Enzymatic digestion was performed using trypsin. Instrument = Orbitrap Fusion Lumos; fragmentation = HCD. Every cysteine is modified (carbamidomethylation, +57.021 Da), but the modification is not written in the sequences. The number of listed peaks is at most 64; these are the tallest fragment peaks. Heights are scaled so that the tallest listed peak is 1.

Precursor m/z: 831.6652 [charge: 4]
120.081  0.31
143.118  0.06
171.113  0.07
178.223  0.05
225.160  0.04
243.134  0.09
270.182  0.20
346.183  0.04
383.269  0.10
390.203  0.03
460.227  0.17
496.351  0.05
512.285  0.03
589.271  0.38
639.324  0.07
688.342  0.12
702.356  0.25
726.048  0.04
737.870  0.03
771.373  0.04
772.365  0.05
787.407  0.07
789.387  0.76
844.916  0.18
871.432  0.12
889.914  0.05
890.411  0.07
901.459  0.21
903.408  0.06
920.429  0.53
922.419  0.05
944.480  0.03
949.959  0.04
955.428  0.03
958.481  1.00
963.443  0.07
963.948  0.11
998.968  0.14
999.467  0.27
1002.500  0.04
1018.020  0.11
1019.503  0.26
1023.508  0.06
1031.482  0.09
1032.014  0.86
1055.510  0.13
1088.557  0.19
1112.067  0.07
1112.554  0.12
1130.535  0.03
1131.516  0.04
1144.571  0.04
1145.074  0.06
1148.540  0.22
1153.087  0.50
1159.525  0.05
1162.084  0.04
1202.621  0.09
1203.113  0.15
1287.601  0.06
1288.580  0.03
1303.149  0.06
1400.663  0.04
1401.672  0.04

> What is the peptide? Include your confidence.
* GRFPLYNLGFGHDVDLNFLEVMSLENNGR (99%)

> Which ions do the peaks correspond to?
{"346.183": "y3", "460.227": "y4", "589.271": "y5", "702.356": "y6", "789.387": "y7", "920.429": "y8", "1019.503": "y9", "1148.540": "y10", "737.870": "b13++", "787.407": "b14++", "844.916": "b15++", "901.459": "b16++", "958.481": "b17++", "639.324": "b17+++", "1032.014": "b18++", "688.342": "b18+++", "1088.557": "b19++", "726.048": "b19+++", "1153.087": "b20++", "1202.621": "b21++", "771.373": "y7-H2O", "772.365": "y7-NH3", "903.408": "y8-NH3", "1130.535": "y10-H2O", "1131.516": "y10-NH3", "949.959": "b17-NH3++", "1023.508": "b18-NH3++", "1144.571": "b20-NH3++", "1303.149": "b23-NH3++", "243.134": "int(LE)", "390.203": "int(FLE)", "120.081": "imm(F)", "1145.074": "b20-NH3++ isotope", "1203.113": "b21++ isotope"}
Probably co-isolated: GLVLIAFSQYLQQCPFDEHVK (3+), giving b2 171.113, b3 270.182, b4 383.269, b5 496.351, y4 512.285, y7 871.432, y9 1159.525, y11 1400.663